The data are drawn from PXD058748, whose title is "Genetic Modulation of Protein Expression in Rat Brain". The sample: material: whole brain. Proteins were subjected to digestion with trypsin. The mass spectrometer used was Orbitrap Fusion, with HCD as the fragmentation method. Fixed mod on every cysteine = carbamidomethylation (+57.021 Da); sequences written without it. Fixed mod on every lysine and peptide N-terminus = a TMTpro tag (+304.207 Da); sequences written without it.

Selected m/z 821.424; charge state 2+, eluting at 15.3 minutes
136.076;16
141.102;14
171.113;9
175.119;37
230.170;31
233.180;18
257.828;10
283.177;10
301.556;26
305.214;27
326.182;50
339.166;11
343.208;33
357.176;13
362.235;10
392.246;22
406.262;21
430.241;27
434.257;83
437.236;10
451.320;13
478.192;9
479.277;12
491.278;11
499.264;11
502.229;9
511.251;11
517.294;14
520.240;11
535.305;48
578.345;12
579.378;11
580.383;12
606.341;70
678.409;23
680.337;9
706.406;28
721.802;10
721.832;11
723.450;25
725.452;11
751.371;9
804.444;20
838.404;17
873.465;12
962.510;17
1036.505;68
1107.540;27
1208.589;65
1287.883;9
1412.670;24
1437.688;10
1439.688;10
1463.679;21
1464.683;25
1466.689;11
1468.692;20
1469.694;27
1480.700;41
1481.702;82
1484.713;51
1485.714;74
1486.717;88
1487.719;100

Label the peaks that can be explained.
175.119 y1 +R, 343.208 y3 +PA, 430.241 y4 +S, 680.337 y6 +YS, 751.371 y7 +A, 838.404 y8 +S, 1036.505 y10 +PT, 1107.540 y11 +A, 1208.589 y12 +T, 434.257 b1 +E, 535.305 b2 +T, 606.341 b3 +A, 804.444 b5 +PT, 962.510 b7 +SA, 326.182 y3-NH3, 499.264 y5-H2O, 517.294 b2-H2O, 873.465 b6-H2O, 406.262 a1, 578.345 a3, 357.176 int. APTS, 520.240 int. PTSAY, 136.076 Imm-Y, 305.214 whole tag

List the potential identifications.
ETAPTSAYSSPAR
Estimated confidence: 99%
Close rivals: nothing close

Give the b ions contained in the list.
b1, b2, b3, b5 and b7.

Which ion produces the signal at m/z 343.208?
That's y3 at m/z 343.208, in other words the last 3 residues (PAR), charge 1+.

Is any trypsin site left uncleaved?
None.

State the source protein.
Heat shock 70 kDa protein 12A (Hspa12a, A0A8I6A691), residues 31 to 43; it is shared, with other genes numbering 1.